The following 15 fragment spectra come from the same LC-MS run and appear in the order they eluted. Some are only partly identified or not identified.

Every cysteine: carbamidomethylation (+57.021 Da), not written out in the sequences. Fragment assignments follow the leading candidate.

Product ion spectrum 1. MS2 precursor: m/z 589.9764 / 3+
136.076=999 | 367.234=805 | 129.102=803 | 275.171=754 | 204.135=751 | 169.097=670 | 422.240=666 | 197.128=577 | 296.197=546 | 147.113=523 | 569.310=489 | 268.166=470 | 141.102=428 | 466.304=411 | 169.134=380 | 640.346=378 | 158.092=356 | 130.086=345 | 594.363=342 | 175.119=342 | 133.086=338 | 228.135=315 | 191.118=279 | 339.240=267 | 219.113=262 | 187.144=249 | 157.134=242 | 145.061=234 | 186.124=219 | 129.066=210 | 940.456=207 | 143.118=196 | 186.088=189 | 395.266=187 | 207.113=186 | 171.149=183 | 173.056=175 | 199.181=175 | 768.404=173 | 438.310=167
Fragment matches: 147.11 = y1 +K, 204.14 = y2 +G, 275.17 = y3 +A, 422.24 = y4 +F, 569.31 = y5 +F, 640.35 = y6 +A, 768.40 = y8 +GA, 940.46 = y10 +N[+0.9840]G, 169.10 = b2 +AP, 268.17 = b3 +V, 367.23 = b4 +V, 466.30 = b5 +V, 594.36 = b6 +Q, 129.10 = y1-H2O, 130.09 = y1-NH3, 186.12 = y2-H2O, 141.10 = a2, 339.24 = a4, 438.31 = a5, 129.07 = int(GA), 145.06 = int(N[+0.9840]G-CO), 169.13 = int(PV-CO), 173.06 = int(N[+0.9840]G), 186.09 = int(GGA), 191.12 = int(AF-CO), 197.13 = int(PV), 219.11 = int(AF), 228.14 = int(VQ), 296.20 = int(PVV), 395.27 = int(PVVV)
Call: APVVVQFSN[+0.9840]GGAAFFAGK, good, 90%
Monoisotopic mass: 1766.8992 Da | Precursor error: +4.6 ppm | Protein: Fructose-bisphosphate aldolase (fbaA, A0A191W1B9) | Taxon: Vibrio anguillarum | Observed mass: 1766.907 Da

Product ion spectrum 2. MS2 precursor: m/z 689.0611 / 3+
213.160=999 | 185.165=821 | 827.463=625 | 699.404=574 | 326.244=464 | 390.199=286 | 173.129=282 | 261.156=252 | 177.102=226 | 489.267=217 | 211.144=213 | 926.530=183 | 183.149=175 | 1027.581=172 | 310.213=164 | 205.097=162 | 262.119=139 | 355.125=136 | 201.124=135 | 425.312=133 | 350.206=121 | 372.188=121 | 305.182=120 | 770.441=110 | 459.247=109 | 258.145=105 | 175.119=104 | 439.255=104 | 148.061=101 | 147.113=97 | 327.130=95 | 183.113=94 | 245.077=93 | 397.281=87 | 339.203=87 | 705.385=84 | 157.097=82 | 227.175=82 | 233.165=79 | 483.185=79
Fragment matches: 147.11 = y1 +K, 261.16 = y3 +GG, 390.20 = y4 +E, 489.27 = y5 +V, 699.40 = y7 +PL, 350.21 = y7++, 770.44 = y8 +A, 827.46 = y9 +G, 926.53 = y10 +V, 1027.58 = y11 +T, 213.16 = b2 +VL, 326.24 = b3 +L, 425.31 = b4 +V, 372.19 = y4-H2O, 185.17 = a2, 157.10 = int(VG), 173.13 = int(TV-CO), 183.11 = int(TV-H2O), 183.15 = int(PL-CO), 201.12 = int(TV), 211.14 = int(PL), 227.18 = int(LL), 258.15 = int(TVG), 310.21 = int(PLV), 339.20 = int(GAPL), 397.28 = int(LLVA), 439.26 = int(PLVE)
Call: VLLVAN[+0.9840]GEQITVGAPLVEGGK, fair, 70% or VLLVANGEQITVGAPLVEGGK as its M+1 isotope, speculative, 15% or other, speculative, 15%
A deamidated peptide is hard to tell from a heavier isotope of the unmodified one.
Protein: Large ribosomal subunit protein bL21 (rplU, A0A191W197) | Taxon: Vibrio anguillarum | Observed mass: 2064.161 Da

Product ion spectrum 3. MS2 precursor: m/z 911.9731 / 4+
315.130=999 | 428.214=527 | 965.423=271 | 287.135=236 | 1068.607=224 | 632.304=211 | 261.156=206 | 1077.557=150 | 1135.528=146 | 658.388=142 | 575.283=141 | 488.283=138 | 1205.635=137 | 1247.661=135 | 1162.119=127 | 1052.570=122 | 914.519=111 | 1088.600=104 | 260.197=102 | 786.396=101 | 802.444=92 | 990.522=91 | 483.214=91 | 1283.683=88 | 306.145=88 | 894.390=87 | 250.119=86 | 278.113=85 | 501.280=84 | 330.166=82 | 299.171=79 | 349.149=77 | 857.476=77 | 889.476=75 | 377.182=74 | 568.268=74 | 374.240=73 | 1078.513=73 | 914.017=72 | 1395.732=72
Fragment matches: 261.16 = y2 +NK, 374.24 = y3 +L, 488.28 = y4 +N, 658.39 = y6 +GI, 1068.61 = y10, 857.48 = y16++, 914.02 = y17++ +L, 1052.57 = y19++ +NY, 894.39 = b8, 965.42 = b9 +A, 483.21 = b9++, 1078.51 = b10 +I, 1135.53 = b11 +G, 568.27 = b11++, 306.15 = int(AAY), 330.17 = int(SIE), 349.15 = int(ANY), 377.18 = int(AAYA), 914.52 = y17++ isotope
Call: TEDDKAAYAIGVSFANYLSTSIEKPAEIGINLNK as its M+2 isotope, tentative, 60% or TEDDKAAYAIGVSFAN[+0.9840]YLSTSIEKPAEIGINLNK as its M+1 isotope, speculative, 25%
A deamidated peptide is hard to tell from a heavier isotope of the unmodified one.
Observed mass: 3643.863 Da (M+2 peak)

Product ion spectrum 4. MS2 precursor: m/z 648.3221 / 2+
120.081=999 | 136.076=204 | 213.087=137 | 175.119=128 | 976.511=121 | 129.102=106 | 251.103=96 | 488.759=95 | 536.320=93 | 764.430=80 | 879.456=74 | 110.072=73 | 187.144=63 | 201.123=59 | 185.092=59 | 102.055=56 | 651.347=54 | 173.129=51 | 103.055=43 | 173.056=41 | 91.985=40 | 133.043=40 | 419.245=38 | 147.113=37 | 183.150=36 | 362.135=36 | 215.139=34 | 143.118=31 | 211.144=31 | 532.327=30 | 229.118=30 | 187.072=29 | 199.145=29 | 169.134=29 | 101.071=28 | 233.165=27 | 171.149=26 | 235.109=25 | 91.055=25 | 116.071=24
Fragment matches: 175.12 = y1 +R, 536.32 = y4 +TLF, 651.35 = y5 +D, 764.43 = y6 +L, 879.46 = y7 +D, 976.51 = y8 +P, 488.76 = y8++, 173.06 = b2 +N[+0.9840]G, 185.09 = int(PD-CO), 187.14 = int(TL-CO), 201.12 = int(DL-CO), 213.09 = int(PD), 215.14 = int(TL), 229.12 = int(DL), 120.08 = Imm-F
Call: N[+0.9840]GFPDLDTLFR, good, 90%
Monoisotopic mass: 1294.6194 Da | Precursor error: +7.9 ppm | Protein: 5-methyltetrahydropteroyltriglutamate--homocysteine methyltransferase (metE, A0A289GBF6) | Taxon: Vibrio anguillarum | Observed mass: 1294.630 Da

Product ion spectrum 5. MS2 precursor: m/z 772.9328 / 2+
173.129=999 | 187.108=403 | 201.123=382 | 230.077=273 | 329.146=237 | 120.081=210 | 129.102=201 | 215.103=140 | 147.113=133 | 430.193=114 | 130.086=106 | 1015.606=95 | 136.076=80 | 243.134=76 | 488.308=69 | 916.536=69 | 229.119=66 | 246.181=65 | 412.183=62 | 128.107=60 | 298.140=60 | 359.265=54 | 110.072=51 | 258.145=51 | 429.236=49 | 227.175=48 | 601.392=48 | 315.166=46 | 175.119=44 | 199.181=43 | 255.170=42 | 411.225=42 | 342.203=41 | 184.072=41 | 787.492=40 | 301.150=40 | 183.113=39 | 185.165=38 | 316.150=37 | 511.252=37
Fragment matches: 147.11 = y1 +K, 246.18 = y2 +V, 359.27 = y3 +L, 488.31 = y4 +E, 601.39 = y5 +I, 787.49 = y7 +SV, 916.54 = y8 +E, 1015.61 = y9 +V, 201.12 = b2 +TV, 315.17 = b3 +N, 430.19 = b4 +D, 129.10 = y1-H2O, 130.09 = y1-NH3, 183.11 = b2-H2O, 298.14 = b3-NH3, 412.18 = b4-H2O, 511.25 = b5-H2O, 173.13 = a2, 187.11 = int(SV), 215.10 = int(DV), 229.12 = int(VE), 230.08 = int(ND), 243.13 = int(IE), 316.15 = int(VES), 329.15 = int(VND), 342.20 = int(VIE), 429.24 = int(ESVI)
Call: TVNDVVESVIELVK as its M+1 isotope, firm, 99%
Monoisotopic mass: 1542.8505 Da | Protein: Acyl carrier protein (acpP, A0A191W4U3) | Taxon: Vibrio anguillarum | Observed mass: 1543.851 Da (M+1 peak)

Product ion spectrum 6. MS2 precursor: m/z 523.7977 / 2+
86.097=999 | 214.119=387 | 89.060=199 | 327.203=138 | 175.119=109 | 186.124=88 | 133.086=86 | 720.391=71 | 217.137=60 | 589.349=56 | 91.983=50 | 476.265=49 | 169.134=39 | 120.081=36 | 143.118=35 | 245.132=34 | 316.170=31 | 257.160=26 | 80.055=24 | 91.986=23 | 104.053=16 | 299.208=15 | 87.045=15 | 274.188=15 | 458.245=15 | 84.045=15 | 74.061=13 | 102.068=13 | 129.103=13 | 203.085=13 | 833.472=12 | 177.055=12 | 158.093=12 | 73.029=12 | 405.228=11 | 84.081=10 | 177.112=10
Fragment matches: 175.12 = y1 +R, 274.19 = y2 +V, 405.23 = y3 +M, 476.27 = y4 +A, 589.35 = y5 +I, 720.39 = y6 +M, 833.47 = y7 +L, 214.12 = b2 +[+43.0058]-GI, 327.20 = b3 +L, 458.25 = b4 +M, 158.09 = y1-NH3, 257.16 = y2-NH3, 186.12 = a2, 299.21 = a3, 203.09 = int(AM), 217.14 = int(LM-CO), 245.13 = int(LM), 316.17 = int(MIA), 86.10 = Imm-L/I, 104.05 = Imm-M
Call: [+43.0058]-GILMIAMVR, good, 90%
Monoisotopic mass: 1045.5776 Da | Precursor error: +3.1 ppm | Protein: Ketol-acid reductoisomerase (NADP(+)) (ilvC, A0ABR9Z3U1) | Taxon: Vibrio anguillarum | Observed mass: 1045.581 Da

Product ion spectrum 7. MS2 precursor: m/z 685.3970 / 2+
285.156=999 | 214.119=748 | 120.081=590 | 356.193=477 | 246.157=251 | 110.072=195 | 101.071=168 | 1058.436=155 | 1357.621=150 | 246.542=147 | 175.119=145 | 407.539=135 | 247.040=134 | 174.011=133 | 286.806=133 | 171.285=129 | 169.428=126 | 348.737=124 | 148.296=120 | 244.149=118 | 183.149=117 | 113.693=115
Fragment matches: 175.12 = y1 +R, 246.16 = y2 +A, 214.12 = b2 +[+43.0058]-GI, 285.16 = b3 +A, 356.19 = b4 +A
Call: [+43.0058]-GIAAASLAAILEAR, tentative, 40% or other, tentative, 60%
Observed mass: 1368.779 Da

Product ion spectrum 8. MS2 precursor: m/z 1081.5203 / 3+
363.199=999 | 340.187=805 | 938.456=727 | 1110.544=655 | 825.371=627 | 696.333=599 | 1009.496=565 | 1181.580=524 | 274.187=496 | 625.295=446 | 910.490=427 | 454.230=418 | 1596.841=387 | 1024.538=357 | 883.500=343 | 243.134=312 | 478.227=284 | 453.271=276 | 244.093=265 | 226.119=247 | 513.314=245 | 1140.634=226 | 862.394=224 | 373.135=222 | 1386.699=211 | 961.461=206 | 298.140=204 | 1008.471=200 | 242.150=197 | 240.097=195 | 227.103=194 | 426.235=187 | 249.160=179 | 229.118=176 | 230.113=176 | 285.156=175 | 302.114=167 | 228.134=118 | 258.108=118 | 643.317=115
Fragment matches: 363.20 = y3 +STR, 478.23 = y4 +D, 625.30 = y5 +F, 696.33 = y6 +A, 825.37 = y7 +E, 938.46 = y8 +I, 1009.50 = y9 +A, 1110.54 = y10 +T, 1181.58 = y11 +A, 862.39 = b8, 961.46 = b9 +V, 249.16 = a2, 230.11 = int(EQ-CO), 240.10 = int(EQ-H2O), 242.15 = int(QL), 243.13 = int(IE), 244.09 = int(NE), 258.11 = int(EQ), 285.16 = int(ANV), 302.11 = int(DW), 373.14 = int(NEE)
Call: LYDEGANVVLADWNEEQLATAIEAFDSTR as its M+2 isotope, good, 85% or other, speculative, 15%
Monoisotopic mass: 3239.5259 Da | Observed mass: 3241.539 Da (M+2 peak)

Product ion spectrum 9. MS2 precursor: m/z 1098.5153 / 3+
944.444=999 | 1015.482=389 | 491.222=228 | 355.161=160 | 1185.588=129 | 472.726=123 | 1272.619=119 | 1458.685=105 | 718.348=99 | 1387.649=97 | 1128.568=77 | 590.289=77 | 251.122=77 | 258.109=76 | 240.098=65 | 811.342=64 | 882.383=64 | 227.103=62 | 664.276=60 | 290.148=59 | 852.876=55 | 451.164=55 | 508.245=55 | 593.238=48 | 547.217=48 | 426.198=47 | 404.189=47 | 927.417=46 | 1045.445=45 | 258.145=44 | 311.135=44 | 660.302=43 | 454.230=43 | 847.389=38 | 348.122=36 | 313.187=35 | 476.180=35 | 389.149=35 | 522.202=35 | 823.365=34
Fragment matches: 290.15 = y2 +DR, 404.19 = y3 +N, 491.22 = y4 +S, 590.29 = y5 +V, 718.35 = y6 +Q, 847.39 = y7 +E, 944.44 = y8 +P, 472.73 = y8++, 1015.48 = y9 +A, 508.25 = y9++, 1128.57 = y10 +L, 1185.59 = y11 +G, 1272.62 = y12 +S, 1387.65 = y13 +D, 1458.69 = y14 +A, 451.16 = b4, 522.20 = b5 +A, 593.24 = b6 +A, 664.28 = b7 +A, 811.34 = b8 +F, 882.38 = b9 +A, 1045.45 = b10 +Y, 927.42 = y8-NH3, 251.12 = a2, 227.10 = int(PE), 240.10 = int(EQ-H2O), 258.11 = int(EQ), 258.15 = int(SGL), 313.19 = int(QAI), 355.16 = int(PEQ), 426.20 = int(APEQ), 454.23 = int(PEQV), 476.18 = int(M[+15.9949]EQA)
Call: FMGDAAAFAYLSM[+15.9949]EQAIADSGLAPEQVSNDR as its M+2 isotope, good, 90%
Monoisotopic mass: 3290.4860 Da | Observed mass: 3292.524 Da (M+2 peak)

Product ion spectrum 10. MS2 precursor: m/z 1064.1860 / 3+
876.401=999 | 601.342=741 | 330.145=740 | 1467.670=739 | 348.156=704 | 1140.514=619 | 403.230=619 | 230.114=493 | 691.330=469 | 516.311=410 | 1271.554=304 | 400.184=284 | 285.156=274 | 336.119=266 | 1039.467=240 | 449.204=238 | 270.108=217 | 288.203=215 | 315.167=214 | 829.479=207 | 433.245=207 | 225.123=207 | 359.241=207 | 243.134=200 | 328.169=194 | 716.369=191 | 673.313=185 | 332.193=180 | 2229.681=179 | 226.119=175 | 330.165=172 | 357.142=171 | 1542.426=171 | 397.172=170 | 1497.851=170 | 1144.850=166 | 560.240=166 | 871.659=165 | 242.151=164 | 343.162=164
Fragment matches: 288.20 = y2 +LR, 359.24 = y3 +A, 601.34 = y5 +NQ, 716.37 = y6 +D, 876.40 = y7 +C, 1039.47 = y8 +Y, 1140.51 = y9 +T, 1271.55 = y10 +M, 1467.67 = y12 +PV, 243.13 = b2 +EL, 691.33 = b6, 225.12 = b2-H2O, 397.17 = b4-H2O, 560.24 = b5-H2O, 673.31 = b6-H2O, 330.17 = a3, 328.17 = int(PVM), 336.12 = int(DGY), 449.20 = int(LDGY)
Call: ELDGYLLTLDIP[+15.9949]SYLPVMTYCDNQALR as its M+1 isotope, good, 85% or ELDGYLLTLDIPSYLPVM[+15.9949]TYCDNQALR as its M+1 isotope, speculative, 5%
The site of the modification is ambiguous.
Monoisotopic mass: 3188.5410 Da | Observed mass: 3189.536 Da (M+1 peak)

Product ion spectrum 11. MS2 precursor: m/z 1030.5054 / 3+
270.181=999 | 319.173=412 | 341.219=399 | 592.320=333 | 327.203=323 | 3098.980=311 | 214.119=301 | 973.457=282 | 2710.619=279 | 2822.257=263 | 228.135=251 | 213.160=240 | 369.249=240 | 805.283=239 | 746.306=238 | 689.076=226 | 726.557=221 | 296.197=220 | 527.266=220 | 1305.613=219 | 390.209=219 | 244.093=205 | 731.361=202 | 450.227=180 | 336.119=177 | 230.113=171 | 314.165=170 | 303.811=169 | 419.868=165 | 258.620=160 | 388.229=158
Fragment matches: 319.17 = y3 +GSR, 390.21 = y4 +A, 527.27 = y5 +H, 731.36 = y7 +FG, 973.46 = y10 +GNA, 270.18 = b3 +GVI, 369.25 = b4 +V
Call: GVIVAMTLQEAEDAIQDM[+15.9949]LAGNAFGHAGSR as its M+1 isotope, speculative, 35% or GVIVAM[+15.9949]TLQEAEDAIQDMLAGNAFGHAGSR as its M+1 isotope, speculative, 25% or other, tentative, 40%
The site of the modification is ambiguous.
Observed mass: 3088.494 Da (M+1 peak)

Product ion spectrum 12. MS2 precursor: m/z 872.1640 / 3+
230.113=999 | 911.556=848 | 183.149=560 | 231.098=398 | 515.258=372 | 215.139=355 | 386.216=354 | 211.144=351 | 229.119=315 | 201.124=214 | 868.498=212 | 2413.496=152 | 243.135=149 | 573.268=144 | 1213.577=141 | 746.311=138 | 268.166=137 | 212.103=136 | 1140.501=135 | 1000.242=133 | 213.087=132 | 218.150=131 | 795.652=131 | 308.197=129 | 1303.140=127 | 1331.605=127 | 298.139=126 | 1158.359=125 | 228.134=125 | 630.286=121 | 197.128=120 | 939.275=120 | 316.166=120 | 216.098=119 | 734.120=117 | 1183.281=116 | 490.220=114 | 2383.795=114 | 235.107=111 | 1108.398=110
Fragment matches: 218.15 = y2 +AK, 911.56 = y9, 211.14 = b2 +LP, 308.20 = b3 +P, 201.12 = y2-NH3, 183.15 = a2, 268.17 = int(PGL)
Call: LPPLSVFVEQTLNTYPGLALLEAK as its M+1 isotope, tentative, 40% or other, tentative, 60%
Observed mass: 2613.470 Da (M+1 peak)

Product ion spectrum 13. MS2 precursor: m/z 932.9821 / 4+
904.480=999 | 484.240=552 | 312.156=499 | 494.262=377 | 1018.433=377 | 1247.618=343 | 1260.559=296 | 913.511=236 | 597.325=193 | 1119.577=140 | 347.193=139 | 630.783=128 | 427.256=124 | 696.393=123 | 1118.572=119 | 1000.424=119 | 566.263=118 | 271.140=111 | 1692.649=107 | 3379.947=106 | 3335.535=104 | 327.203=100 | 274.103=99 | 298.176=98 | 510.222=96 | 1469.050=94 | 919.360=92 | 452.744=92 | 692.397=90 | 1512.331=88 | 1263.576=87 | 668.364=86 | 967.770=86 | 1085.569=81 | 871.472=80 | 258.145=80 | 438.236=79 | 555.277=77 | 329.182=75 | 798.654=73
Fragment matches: 347.19 = y3 +AEK, 494.26 = y4 +F, 692.40 = y6 +VV, 904.48 = y8 +PD, 452.74 = y8++, 1118.57 = y10 +DV, 1247.62 = y11 +E, 1085.57 = y20++, 1018.43 = b11, 1260.56 = b13 +IE, 258.15 = y2-H2O, 329.18 = y3-H2O, 1000.42 = b11-H2O, 274.10 = int(SDA), 298.18 = int(PLS), 312.16 = int(DVP), 327.20 = int(IVN), 427.26 = int(AIEI), 484.24 = int(PLSGE), 597.33 = int(PLSGEI), 1119.58 = y10 isotope
Call: LVSDDSSDAGAIEIIAPLSGEIVNIEDVPDVVFAEK as its M+2 isotope, good, 90%
Monoisotopic mass: 3725.8775 Da | Protein: PTS system glucose-specific EIIA component (crr, A0A191W2J5) | Taxon: Vibrio anguillarum | Observed mass: 3727.899 Da (M+2 peak)

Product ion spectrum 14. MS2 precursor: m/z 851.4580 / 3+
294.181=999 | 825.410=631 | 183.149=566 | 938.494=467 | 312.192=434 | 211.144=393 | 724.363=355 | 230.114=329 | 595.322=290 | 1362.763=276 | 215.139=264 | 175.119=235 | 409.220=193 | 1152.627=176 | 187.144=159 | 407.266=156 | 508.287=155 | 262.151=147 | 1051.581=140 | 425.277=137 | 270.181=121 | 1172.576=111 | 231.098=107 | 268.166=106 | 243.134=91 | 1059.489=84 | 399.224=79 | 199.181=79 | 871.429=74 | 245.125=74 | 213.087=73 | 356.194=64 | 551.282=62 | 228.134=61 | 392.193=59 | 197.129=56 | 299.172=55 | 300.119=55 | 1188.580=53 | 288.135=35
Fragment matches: 175.12 = y1 +R, 262.15 = y2 +S, 409.22 = y3 +F, 508.29 = y4 +V, 595.32 = y5 +S, 724.36 = y6 +E, 825.41 = y7 +T, 938.49 = y8 +I, 1051.58 = y9 +L, 1152.63 = y10 +T, 1362.76 = y12 +PL, 288.14 = b2 +WT, 871.43 = b8, 1188.58 = b11 +M[+15.9949]GI, 245.13 = y2-NH3, 392.19 = y3-NH3, 183.15 = int(IP-CO), 187.14 = int(LT-CO), 197.13 = int(LT-H2O), 211.14 = int(IP), 213.09 = int(TE-H2O), 215.14 = int(LT), 228.13 = int(IN), 231.10 = int(TE), 268.17 = int(GIP), 294.18 = int(PLT-H2O), 299.17 = int(INA), 312.19 = int(PLT), 356.19 = int(GINA), 425.28 = int(IPLT)
Call: WTGINALDM[+15.9949]GIPLTLITESVFSR as its M+2 isotope, good, 90%
Monoisotopic mass: 2549.3200 Da | Protein: 6-phosphogluconate dehydrogenase, decarboxylating (gnd, A0AAW4ALD8) | Taxon: Vibrio anguillarum | Observed mass: 2551.352 Da (M+2 peak)

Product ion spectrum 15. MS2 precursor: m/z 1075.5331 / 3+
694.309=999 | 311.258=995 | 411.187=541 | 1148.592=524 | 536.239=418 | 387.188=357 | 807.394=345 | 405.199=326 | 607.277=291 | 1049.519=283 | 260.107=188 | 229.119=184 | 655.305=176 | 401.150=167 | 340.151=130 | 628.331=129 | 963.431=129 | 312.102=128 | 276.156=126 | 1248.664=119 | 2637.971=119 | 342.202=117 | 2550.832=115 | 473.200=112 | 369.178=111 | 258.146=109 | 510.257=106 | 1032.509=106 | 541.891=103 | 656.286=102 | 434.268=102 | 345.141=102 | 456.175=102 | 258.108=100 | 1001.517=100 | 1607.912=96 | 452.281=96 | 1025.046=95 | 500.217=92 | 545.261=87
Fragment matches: 276.16 = y2 +EK, 405.20 = y3 +E, 536.24 = y4 +M, 607.28 = y5 +A, 694.31 = y6 +S, 807.39 = y7 +I, 1049.52 = y9 +EL, 1148.59 = y10 +V, 545.26 = b5, 258.15 = y2-H2O, 387.19 = y3-H2O, 260.11 = y4-NH3++, 655.31 = b6-H2O, 656.29 = b6-NH3, 229.12 = int(LD), 258.11 = int(EQ), 342.20 = int(ILD), 345.14 = int(TNE), 473.20 = int(TNEQ)
Call: SITNEQILDAVAEMSVM[+15.9949]QVVELISAMEEK as its M+1 isotope, tentative, 60% or SITNEQILDAVAEM[+15.9949]SVMQVVELISAMEEK as its M+1 isotope, speculative, 30%
The site of the modification is ambiguous.
Protein: Large ribosomal subunit protein bL12 (rplL, A0A191W0Z4) | Taxon: Vibrio anguillarum | Observed mass: 3223.577 Da (M+1 peak)

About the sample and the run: Sample species: Vibrio anguillarum. The study examines how the fish pathogen Vibrio anguillarum adapts its proteome to conditions mimicking vibriosis: growth phase, oxidative stress, iron limitation and exposure to salmon serum (complement). Cell pellets and secretomes were profiled by label-free proteomics. Digestion protease: trypsin. Fragmentation: HCD; instrument: Q Exactive.